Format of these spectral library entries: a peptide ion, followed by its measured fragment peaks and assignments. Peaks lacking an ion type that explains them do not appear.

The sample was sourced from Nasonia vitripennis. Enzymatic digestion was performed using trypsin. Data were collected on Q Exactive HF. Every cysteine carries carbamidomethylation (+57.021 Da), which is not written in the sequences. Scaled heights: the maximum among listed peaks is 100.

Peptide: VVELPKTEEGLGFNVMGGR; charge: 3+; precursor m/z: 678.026
[
171.149 | 100 <a2>
837.403 | 96 <y8>
420.203 | 71 <y4>
633.312 | 67 <y6>
199.144 | 66 <b2>
796.398 | 61 <y15^2>
1082.557 | 45 <b10>
642.308 | 43 <PKTEEG internal>
519.271 | 38 <y5>
328.181 | 37 <b3>
327.202 | 37 <PKT internal>
780.380 | 35 <y7>
175.118 | 35 <y1>
289.160 | 33 <y3>
]
Confidence in the match: 99%

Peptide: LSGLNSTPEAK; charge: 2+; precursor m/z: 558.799
[
86.097 | 100 <imm L/I>
746.367 | 60 <y7>
444.244 | 52 <y4>
129.102 | 37 <y1-H2O>
173.128 | 36 <a2>
240.134 | 33 <b3-H2O>
916.472 | 31 <y9>
201.123 | 28 <b2>
147.112 | 27 <y1>
1003.501 | 26 <y10>
258.144 | 26 <b3>
632.324 | 23 <y6>
143.118 | 21 <GL-CO internal>
218.150 | 18 <y2>
87.056 | 18 <imm N>
84.081 | 16 <imm K-NH3>
130.086 | 13 <y1-NH3>
171.112 | 12 <GL internal>
545.292 | 11 <y5>
183.113 | 8 <b2-H2O>
]
Confidence in the match: 99%